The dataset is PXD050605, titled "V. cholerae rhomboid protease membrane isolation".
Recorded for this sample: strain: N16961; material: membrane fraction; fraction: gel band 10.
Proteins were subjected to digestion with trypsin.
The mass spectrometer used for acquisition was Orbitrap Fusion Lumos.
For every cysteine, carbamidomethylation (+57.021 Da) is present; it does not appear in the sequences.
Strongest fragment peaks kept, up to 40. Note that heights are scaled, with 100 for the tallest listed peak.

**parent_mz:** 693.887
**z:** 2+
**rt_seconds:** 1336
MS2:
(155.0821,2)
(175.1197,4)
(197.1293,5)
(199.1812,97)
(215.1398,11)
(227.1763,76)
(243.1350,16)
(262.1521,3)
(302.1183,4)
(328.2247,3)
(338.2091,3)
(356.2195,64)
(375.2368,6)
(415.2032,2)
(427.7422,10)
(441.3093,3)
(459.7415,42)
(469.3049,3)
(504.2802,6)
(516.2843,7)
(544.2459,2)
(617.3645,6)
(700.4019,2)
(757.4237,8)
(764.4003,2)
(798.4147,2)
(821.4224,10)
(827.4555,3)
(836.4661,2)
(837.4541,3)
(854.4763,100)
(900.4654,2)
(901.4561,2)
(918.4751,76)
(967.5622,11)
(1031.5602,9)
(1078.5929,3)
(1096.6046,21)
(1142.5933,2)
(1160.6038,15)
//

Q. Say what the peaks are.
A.
y8-CH4SO: 854.48
a2: 199.18
y8: 918.48
b2: 227.18
b3: 356.22
y8 2+: 459.74
y10-CH4SO: 1096.60
IE internal: 243.14
y10: 1160.60
y9-CH4SO: 967.56
IE-CO internal: 215.14
y7: 821.42
y8-CH4SO 2+: 427.74
y9: 1031.56
y7-CH4SO: 757.42
y9 2+: 516.28
y5: 617.36
y3: 375.24
y4: 504.28
PGM(ox) internal: 302.12
y1: 175.12
a3: 328.22
b4: 469.30
y2: 262.15
b3-H2O: 338.21
a4: 441.31
y6: 764.40
LPGM(ox) internal: 415.20
PG internal: 155.08
y10-H2O: 1142.59
y8-NH3: 901.46
y8-H2O: 900.47
y6-CH4SO: 700.40
PGM(ox)IE internal: 544.25

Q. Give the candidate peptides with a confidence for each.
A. LIELPGM(ox)IELSR
Conf.: almost certain
Next best: nothing close

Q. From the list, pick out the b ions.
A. b2, b3 and b4.

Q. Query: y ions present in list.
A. y1, y2, y3, y4, y5, y6, y7, y8, y9 and y10.

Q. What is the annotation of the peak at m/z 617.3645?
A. Ion: y5. m/z: 617.3645. Corresponds to the last 5 residues (IELSR), charge 1+.